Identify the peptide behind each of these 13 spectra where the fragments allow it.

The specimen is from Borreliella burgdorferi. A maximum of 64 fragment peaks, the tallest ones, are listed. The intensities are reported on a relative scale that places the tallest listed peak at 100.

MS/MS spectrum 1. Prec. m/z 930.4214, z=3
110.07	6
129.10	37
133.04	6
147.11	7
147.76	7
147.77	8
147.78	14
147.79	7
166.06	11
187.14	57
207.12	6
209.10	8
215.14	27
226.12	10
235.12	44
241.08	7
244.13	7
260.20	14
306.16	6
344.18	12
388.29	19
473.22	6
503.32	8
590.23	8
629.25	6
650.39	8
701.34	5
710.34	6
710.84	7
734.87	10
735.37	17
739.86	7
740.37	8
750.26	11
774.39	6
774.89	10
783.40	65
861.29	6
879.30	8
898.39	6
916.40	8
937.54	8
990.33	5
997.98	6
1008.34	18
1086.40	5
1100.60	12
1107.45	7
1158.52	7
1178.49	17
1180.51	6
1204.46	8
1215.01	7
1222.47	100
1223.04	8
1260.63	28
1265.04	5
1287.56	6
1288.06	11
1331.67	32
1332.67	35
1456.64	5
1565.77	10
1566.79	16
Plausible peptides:
1) TLEEC[Carbamidomethyl]C[Carbamidomethyl]AKDDPHAC[Carbamidomethyl]YSTVFDKLK as its M+2 isotope - 0.99
Elemental formula: C118H183N31O41S3
Theoretical neutral mass: 2786.2350 Da
Labelled peaks:
mz,ion
1222.47,b10
783.40,y13^2
187.14,a2
235.12,PH internal
129.10,y1-H2O
1332.67,y11 isotope
1331.67,y11
1260.63,y10
215.14,b2
388.29,y3
735.37,y12^2 isotope
1566.79,y13 isotope
260.20,y2
1100.60,y9
344.18,b3
734.87,y12^2
1565.77,y13
774.89,y13-H2O^2 isotope
209.10,HA internal
1204.46,b10-H2O
937.54,y8
650.39,y5
503.32,y4
147.11,y1
244.13,KD internal
1107.45,b9
207.12,PH-CO internal
133.04,imm C(cam)
306.16,PHA internal
997.98,y17^2
629.25,PHAC[Carbamidomethyl]Y internal
110.07,imm H
774.39,y13-H2O^2
473.22,b4

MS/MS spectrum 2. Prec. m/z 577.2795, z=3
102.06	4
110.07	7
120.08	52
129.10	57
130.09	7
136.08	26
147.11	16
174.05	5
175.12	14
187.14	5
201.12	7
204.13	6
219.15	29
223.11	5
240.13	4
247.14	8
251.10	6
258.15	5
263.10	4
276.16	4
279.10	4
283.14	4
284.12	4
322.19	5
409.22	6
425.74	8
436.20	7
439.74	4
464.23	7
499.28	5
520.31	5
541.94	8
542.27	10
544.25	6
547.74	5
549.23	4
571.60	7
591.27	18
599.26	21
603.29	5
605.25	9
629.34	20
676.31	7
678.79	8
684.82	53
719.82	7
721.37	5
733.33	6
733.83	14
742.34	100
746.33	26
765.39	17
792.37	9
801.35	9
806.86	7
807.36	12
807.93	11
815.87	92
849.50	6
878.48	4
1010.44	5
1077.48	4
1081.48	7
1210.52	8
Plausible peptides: not identified

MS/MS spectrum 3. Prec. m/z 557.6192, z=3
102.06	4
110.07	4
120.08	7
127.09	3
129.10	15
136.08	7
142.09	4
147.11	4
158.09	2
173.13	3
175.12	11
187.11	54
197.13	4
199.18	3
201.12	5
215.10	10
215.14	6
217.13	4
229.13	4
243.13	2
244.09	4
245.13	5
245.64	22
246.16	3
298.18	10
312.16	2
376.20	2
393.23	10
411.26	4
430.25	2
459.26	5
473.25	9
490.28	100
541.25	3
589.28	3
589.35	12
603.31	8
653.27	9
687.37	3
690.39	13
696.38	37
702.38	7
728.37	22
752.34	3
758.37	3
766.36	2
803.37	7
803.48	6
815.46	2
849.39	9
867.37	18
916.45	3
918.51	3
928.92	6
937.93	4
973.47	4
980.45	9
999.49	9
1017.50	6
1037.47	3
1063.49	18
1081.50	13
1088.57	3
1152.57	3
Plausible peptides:
1) DVSM[Oxidation]RFDLTVPFAR as its M+1 isotope - 0.99
Elemental formula: C74H116N20O22S
Theoretical neutral mass: 1668.8294 Da
Labelled peaks:
mz,ion
490.28,y4
187.11,a2
696.38,y12-CH4SO^2
245.64,y4^2
728.37,y12^2
1063.49,b9-H2O
867.37,b7
690.39,y6
1081.50,b9
589.35,y5
175.12,y1
298.18,TVP internal
393.23,y3
215.10,b2
980.45,b8
473.25,y4-NH3
803.37,b7-CH4SO
120.08,imm F
215.14,LT internal
1017.50,b9-CH4SO
803.48,y7
245.13,PF internal
201.12,TV internal
217.13,PF-CO internal
197.13,VP internal
411.26,LTVP internal
229.13,y2-NH3
246.16,y2
173.13,TV-CO internal
918.51,y8
752.34,b6
916.45,b8-CH4SO
376.20,y3-NH3
158.09,y1-NH3

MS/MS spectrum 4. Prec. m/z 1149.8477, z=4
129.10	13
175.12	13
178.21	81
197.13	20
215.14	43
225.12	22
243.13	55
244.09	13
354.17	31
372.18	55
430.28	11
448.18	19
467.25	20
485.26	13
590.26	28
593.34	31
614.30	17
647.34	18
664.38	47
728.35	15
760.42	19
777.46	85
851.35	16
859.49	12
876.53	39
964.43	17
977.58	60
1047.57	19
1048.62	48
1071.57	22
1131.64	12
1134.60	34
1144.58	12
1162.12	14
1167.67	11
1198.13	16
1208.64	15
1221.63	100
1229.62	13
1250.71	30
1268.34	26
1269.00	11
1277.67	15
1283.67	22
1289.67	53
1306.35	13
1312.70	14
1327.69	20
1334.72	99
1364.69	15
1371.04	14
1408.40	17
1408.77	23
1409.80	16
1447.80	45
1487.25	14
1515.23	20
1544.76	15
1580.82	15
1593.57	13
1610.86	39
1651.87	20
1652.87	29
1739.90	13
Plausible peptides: no reliable match

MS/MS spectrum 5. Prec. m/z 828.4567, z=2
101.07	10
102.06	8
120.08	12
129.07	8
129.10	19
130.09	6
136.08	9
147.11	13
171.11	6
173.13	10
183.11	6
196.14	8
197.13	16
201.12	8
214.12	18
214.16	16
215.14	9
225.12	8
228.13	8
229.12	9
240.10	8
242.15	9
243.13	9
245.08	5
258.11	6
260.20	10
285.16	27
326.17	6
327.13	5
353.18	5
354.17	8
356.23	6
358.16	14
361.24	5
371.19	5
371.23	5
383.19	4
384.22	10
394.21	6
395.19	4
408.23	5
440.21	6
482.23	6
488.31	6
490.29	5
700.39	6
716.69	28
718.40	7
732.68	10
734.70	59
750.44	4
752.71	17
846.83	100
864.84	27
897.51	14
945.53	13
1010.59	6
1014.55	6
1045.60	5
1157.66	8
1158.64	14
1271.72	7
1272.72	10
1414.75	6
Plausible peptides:
1) GGVAVINVGAVTEVELK as its M+1 isotope - 0.80
2) GGVAVIN[Deamidated]VGAVTEVELK - 0.10
Either deamidation, or the instrument picked a heavier isotope.
Labelled peaks under the best match:
mz,ion
285.16,b4
129.10,y1-H2O
214.12,b3
1158.64,y11
945.53,y9
147.11,y1
384.22,b5
260.20,y2
1272.72,y12 isotope
102.06,imm E
718.40,y6
1271.72,y12
488.31,y4
700.39,y6-H2O
130.09,y1-NH3
356.23,a5
371.23,y3-H2O

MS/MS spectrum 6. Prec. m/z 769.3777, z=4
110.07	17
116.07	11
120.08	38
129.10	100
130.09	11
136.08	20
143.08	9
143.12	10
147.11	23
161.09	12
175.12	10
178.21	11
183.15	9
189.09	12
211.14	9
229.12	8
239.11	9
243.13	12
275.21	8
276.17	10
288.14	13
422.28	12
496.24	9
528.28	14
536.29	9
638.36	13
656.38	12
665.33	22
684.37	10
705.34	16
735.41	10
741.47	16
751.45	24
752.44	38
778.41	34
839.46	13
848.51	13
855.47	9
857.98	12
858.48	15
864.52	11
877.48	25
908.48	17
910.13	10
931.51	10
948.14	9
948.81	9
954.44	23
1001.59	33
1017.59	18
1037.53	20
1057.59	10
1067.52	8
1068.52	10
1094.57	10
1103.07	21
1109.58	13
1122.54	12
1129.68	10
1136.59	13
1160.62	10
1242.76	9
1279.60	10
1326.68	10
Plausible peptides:
1) [Acetyl]-STN[Deamidated]GDTHLGGDNFDDEIIKHLISEFKK as its M+1 isotope - 0.65
2) [Acetyl]-STNGDTHLGGDNFDDEIIKHLISEFKK as its M+2 isotope - 0.20
Either deamidation, or the instrument picked a heavier isotope.
Labelled peaks under the best match:
mz,ion
129.10,y1-H2O
120.08,imm F
1001.59,y8
751.45,y6
147.11,y1
1103.07,y19^2
1037.53,y17-NH3^2
110.07,imm H
858.48,y14^2 isotope
638.36,y5
857.98,y14^2
422.28,y3
864.52,y7
130.09,y1-NH3
931.51,y15^2
1094.57,y19-NH3^2
910.13,y24^3
1129.68,y9
1242.76,y10
275.21,y2

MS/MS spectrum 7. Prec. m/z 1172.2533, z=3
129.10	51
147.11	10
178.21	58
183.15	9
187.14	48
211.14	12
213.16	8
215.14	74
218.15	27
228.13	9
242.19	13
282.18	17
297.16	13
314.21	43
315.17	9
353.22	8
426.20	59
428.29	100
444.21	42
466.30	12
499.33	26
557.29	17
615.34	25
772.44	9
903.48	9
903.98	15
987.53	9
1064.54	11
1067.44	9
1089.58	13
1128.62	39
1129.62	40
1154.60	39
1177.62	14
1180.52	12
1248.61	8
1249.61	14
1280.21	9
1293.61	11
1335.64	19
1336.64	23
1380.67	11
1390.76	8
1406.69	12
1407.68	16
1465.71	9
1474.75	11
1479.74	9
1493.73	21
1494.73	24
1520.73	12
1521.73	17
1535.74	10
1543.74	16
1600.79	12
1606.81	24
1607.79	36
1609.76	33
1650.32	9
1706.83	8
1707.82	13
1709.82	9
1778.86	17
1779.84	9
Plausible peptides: not identified

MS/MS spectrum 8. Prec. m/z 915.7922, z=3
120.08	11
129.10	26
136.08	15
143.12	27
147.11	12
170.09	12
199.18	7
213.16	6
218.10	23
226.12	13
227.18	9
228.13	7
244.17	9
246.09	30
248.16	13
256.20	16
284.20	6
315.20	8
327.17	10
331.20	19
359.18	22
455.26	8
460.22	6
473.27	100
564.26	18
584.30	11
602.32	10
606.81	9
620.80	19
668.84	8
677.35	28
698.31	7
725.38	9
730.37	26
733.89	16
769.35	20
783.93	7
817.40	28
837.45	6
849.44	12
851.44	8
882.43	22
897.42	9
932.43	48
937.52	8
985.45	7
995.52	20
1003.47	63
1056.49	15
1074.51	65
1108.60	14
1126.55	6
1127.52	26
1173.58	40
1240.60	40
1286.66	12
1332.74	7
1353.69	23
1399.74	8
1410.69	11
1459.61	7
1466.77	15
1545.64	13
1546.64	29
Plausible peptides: unknown

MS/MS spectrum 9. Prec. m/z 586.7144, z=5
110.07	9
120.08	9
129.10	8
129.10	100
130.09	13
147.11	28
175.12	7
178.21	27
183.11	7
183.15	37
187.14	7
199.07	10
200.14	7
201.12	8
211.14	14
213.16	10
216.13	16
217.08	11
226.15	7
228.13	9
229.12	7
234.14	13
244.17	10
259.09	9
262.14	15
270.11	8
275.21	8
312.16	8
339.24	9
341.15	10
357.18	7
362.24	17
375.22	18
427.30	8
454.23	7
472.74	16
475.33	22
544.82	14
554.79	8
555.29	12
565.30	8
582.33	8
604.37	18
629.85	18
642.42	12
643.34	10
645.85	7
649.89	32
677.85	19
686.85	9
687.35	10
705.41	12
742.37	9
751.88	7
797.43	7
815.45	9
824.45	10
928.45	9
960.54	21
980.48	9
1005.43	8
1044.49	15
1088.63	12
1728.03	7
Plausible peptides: no peptide assigned

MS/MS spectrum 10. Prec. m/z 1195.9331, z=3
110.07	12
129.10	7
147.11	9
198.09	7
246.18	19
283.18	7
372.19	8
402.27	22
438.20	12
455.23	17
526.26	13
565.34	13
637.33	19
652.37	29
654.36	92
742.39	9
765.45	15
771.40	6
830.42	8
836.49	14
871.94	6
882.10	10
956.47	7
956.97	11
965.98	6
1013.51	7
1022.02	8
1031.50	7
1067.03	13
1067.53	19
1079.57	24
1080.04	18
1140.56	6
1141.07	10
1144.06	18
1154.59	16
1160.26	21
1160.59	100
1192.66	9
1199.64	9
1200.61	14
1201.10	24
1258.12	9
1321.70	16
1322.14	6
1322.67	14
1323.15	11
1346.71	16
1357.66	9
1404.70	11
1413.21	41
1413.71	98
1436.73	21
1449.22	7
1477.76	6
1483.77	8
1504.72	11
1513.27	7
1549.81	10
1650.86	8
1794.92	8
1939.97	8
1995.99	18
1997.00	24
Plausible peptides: not identified

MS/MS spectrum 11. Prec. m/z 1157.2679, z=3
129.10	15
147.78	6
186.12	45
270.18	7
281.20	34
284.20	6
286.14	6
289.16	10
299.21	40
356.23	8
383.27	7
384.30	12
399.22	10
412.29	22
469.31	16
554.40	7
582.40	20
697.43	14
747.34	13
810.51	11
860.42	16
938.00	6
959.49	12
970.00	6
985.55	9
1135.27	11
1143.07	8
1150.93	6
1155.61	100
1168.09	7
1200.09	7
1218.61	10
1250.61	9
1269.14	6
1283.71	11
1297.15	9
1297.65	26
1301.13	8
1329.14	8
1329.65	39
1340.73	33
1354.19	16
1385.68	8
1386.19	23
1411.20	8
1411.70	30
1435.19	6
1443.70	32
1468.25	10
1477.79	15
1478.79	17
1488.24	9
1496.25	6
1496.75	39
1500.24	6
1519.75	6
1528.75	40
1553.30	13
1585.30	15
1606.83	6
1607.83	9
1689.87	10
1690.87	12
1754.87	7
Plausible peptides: none found

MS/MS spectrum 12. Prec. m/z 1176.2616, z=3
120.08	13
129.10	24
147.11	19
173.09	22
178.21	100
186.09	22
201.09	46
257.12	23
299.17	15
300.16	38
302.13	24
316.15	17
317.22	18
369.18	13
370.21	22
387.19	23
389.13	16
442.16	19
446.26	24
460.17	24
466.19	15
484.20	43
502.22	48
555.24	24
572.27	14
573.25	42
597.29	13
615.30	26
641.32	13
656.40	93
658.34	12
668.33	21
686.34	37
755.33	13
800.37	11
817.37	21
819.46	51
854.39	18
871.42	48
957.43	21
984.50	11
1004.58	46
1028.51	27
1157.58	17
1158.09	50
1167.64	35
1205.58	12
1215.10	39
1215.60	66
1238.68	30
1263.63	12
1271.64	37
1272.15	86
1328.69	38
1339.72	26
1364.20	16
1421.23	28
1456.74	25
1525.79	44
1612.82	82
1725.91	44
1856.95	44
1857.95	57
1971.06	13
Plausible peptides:
1) AEVSDIANAILN[Deamidated]GTDAIMLSGETAYGKYPIEAVK as its M+1 isotope - 0.99
Elemental formula: C155H249N37O54S
Theoretical neutral mass: 3524.7596 Da
Labelled peaks:
mz,ion
656.40,y6
1272.15,y24^2 isotope
1612.82,y15
1215.60,y23^2 isotope
1857.95,y17 isotope
819.46,y7
1158.09,y22^2 isotope
502.22,b5
871.42,b9
201.09,b2
1004.58,y9
1725.91,y16
1525.79,y14
1856.95,y17
484.20,b5-H2O
1215.10,y23^2
300.16,b3
1271.64,y24^2
686.34,b7
1167.64,y10
1238.68,y11
1339.72,y12
615.30,b6
302.13,VSD internal
446.26,y4
129.10,y1-H2O
257.12,ANA internal
387.19,b4
173.09,a2
186.09,AN internal
370.21,IANA internal
668.33,b7-H2O
147.11,y1
317.22,y3
854.39,b9-NH3
1157.58,y22^2
316.15,EVS internal
389.13,N[Deamidated]GTD internal
299.17,IAN internal
369.18,b4-H2O
597.29,b6-H2O
658.34,a7
984.50,b10

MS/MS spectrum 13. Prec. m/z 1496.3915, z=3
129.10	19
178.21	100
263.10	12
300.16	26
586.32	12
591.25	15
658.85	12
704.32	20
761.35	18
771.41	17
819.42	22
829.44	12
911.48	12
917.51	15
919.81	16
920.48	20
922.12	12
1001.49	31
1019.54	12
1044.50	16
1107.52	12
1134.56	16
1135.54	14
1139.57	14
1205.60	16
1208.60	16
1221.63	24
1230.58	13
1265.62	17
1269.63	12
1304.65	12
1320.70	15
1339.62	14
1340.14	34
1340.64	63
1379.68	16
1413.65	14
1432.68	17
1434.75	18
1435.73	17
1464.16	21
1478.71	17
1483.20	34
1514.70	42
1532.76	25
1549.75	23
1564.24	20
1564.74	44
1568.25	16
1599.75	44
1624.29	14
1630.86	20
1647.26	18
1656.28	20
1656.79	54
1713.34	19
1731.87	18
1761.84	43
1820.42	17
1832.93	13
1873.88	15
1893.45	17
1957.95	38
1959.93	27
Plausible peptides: unknown